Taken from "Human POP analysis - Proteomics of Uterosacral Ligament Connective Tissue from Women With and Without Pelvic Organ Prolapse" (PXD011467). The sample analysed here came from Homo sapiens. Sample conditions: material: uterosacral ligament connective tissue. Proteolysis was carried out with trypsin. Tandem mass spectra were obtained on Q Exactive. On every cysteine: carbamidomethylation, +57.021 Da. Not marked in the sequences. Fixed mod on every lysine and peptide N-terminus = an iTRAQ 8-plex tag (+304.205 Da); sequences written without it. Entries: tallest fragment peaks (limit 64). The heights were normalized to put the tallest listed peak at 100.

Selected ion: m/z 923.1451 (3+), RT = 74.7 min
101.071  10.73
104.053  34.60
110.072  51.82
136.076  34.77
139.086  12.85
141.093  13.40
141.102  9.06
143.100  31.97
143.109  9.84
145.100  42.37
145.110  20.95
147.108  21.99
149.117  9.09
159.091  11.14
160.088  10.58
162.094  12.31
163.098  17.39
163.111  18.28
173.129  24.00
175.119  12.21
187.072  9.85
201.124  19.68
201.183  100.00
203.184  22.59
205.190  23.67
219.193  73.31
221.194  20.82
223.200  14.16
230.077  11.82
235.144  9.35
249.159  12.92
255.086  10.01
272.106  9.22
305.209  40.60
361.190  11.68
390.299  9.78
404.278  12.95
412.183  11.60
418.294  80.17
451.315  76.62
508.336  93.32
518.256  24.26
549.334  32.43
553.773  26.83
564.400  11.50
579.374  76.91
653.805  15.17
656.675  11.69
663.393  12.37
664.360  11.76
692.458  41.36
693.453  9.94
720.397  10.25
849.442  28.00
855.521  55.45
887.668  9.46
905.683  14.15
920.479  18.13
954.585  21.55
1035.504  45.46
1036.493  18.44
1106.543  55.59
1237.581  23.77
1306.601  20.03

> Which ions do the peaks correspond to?
104.053 → imm(M)
136.076 → imm(Y)
173.129 → internal SL-CO
187.072 → internal GE
201.124 → internal SL
230.077 → internal DGG
305.209 → whole tag
390.299 → a1
418.294 → b1
451.315 → y1
508.336 → y2
549.334 → b2
579.374 → y3
692.458 → y4
720.397 → b4
849.442 → b5
855.521 → y5
920.479 → b6
954.585 → y6
1035.504 → b7
1106.543 → b8
1237.581 → b9
1306.601 → b10-H2O

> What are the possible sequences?
IMNGEADAMSLDGGFVYIAGK (0.99)

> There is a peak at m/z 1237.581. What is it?
At m/z 1237.581: b9, corresponding to the first 9 residues (IMNGEADAM), charge 1+.

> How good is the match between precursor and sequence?
A theoretical m/z of 923.1467 puts the error at -1.7 ppm.